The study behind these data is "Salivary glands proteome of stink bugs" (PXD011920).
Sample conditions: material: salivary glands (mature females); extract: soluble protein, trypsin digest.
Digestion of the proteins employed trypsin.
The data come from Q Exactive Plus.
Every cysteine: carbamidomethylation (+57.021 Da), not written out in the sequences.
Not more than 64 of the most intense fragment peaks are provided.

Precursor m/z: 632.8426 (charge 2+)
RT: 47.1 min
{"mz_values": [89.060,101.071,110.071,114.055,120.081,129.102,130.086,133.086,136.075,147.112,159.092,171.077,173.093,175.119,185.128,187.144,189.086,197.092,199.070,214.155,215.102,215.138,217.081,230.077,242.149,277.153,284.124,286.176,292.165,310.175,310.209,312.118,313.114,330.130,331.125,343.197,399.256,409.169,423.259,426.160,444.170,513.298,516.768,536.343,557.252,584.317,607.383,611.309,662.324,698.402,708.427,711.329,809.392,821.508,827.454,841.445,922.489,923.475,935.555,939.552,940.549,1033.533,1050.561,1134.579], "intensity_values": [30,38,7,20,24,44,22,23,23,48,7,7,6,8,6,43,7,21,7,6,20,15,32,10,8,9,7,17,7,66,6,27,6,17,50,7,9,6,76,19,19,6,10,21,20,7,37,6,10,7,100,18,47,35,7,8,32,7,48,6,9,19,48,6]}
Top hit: (+42.01)-ATDNITALLYK
Match confidence: 50%
Close rivals: (+42.01)-ATDNLTALLYK - 50%
The sequence fits with Ile and with Leu.
Observed mass: 1263.671 Da
Interpreted peaks (first sequence): 147.112 = y1; 310.175 = y2; 423.259 = y3; 536.343 = y4; 607.383 = y5; 708.427 = y6; 821.508 = y7; 935.555 = y8; 114.055 = b1; 215.102 = b2; 330.130 = b3; 444.170 = b4; 557.252 = b5; 129.102 = y1-H2O; 130.086 = y1-NH3; 292.165 = y2-H2O; 197.092 = b2-H2O; 312.118 = b3-H2O; 426.160 = b4-H2O; 711.329 = b7-H2O; 173.093 = internal TA; 185.128 = internal AL; 187.144 = internal IT-CO; 189.086 = internal TD-CO; 199.070 = internal TD-H2O; 215.138 = internal IT; 217.081 = internal TD; 230.077 = internal DN; 277.153 = internal LY; 286.176 = internal ITA; 313.114 = internal TDN-H2O; 331.125 = internal TDN; 399.256 = internal ITAL; 136.075 = Y immonium